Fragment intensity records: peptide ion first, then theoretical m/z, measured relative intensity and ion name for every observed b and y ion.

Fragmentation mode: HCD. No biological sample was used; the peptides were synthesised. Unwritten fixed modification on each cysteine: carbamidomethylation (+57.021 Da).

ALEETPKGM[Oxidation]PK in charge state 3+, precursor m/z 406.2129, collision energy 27
147.1128: 8 (y1)
185.1284: 23 (b2)
244.1656: 18 (y2)
337.1887: 20 (y6²⁺)
387.7126: 23 (y7²⁺)
448.2224: 7 (y4)
452.2339: 18 (y8²⁺)
487.2366: 2 (b9²⁺)
516.7551: 100 (y9²⁺)
573.2972: 42 (y10²⁺)
576.3174: 3 (y5)
673.3702: 30 (y6)
769.4091: 2 (b7)
774.4178: 8 (y7)
903.4604: 6 (y8)

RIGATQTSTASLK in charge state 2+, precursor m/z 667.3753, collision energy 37
147.1128: 100 (y1)
260.1969: 46 (y2)
270.1924: 4 (b2)
314.1823: 8 (b6²⁺)
327.2139: 2 (b3)
347.2289: 42 (y3)
364.7061: 29 (b7²⁺)
398.2510: 10 (b4)
408.2221: 2 (b8²⁺)
418.2660: 15 (y4)
458.7460: 3 (b9²⁺)
494.2645: 1 (b10²⁺)
499.2987: 13 (b5)
519.3137: 7 (y5)
537.7805: 4 (b11²⁺)
594.3226: 1 (b12²⁺)
606.3457: 6 (y6)
627.3573: 43 (b6)
707.3934: 4 (y7)
728.4050: 34 (b7)
815.4370: 29 (b8)
835.4520: 1 (y8)
916.4847: 30 (b9)
936.4996: 2 (y9)
987.5218: 32 (b10)
1064.5582: 4 (y11)
1074.5538: 73 (b11)
1177.6423: 2 (y12)
1187.6378: 24 (b12)

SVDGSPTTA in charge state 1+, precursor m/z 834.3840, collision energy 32
187.1077: 5 (b2)
191.1026: 15 (y2)
292.1503: 7 (y3)
302.1347: 7 (b3)
359.1561: 2 (b4)
389.2031: 100 (y4)
446.1881: 5 (b5)
476.2351: 4 (y5)
644.2886: 3 (b7)

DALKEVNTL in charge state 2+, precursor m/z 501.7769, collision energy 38
132.1019: 96 (y1)
187.0713: 87 (b2)
233.1496: 87 (y2)
300.1554: 33 (b3)
347.1925: 4 (y3)
428.2504: 29 (b4)
557.2930: 100 (b5)
656.3614: 62 (b6)
703.3985: 15 (y6)
770.4043: 25 (b7)
816.4825: 6 (y7)
871.4520: 4 (b8)

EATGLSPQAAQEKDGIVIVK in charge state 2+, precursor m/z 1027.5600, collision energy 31
147.1128: 30 (y1)
201.0870: 9 (b2)
246.1812: 48 (y2)
302.1347: 6 (b3)
359.1561: 12 (b4)
359.2653: 38 (y3)
458.3337: 25 (y4)
472.2402: 22 (b5)
559.2722: 19 (b6)
628.4392: 28 (y6)
635.8719: 6 (y12²⁺)
699.9012: 5 (y13²⁺)
742.3548: 9 (b15²⁺)
743.4662: 14 (y7)
748.4276: 100 (y14²⁺)
784.3835: 3 (b8)
791.9436: 42 (y15²⁺)
798.8969: 5 (b16²⁺)
848.4856: 6 (y16²⁺)
855.4207: 6 (b9)
871.5612: 14 (y8)
876.9963: 12 (y17²⁺)
904.9731: 3 (b18²⁺)
926.4578: 9 (b10)
927.5202: 16 (y18²⁺)
963.0388: 3 (y19²⁺)
1000.6037: 16 (y9)
1128.6624: 17 (y10)
1183.5590: 5 (b12)
1199.6995: 31 (y11)
1270.7366: 23 (y12)
1398.7952: 3 (y13)
1426.6809: 6 (b14)
1495.8479: 88 (y14)
1582.8799: 33 (y15)
1596.7864: 6 (b16)
1695.8549: 8 (b17)

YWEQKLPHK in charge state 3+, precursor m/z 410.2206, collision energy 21
147.1128: 8 (y1)
284.1717: 3 (y2)
350.1499: 19 (b2)
375.7347: 5 (y6²⁺)
381.2245: 35 (y3)
424.7187: 5 (b6²⁺)
440.2560: 38 (y7²⁺)
479.1925: 5 (b3)
494.3085: 8 (y4)
533.2957: 100 (y8²⁺)
541.7745: 5 (b8²⁺)
607.2511: 3 (b4)
622.4035: 3 (y5)
735.3461: 5 (b5)
750.4621: 3 (y6)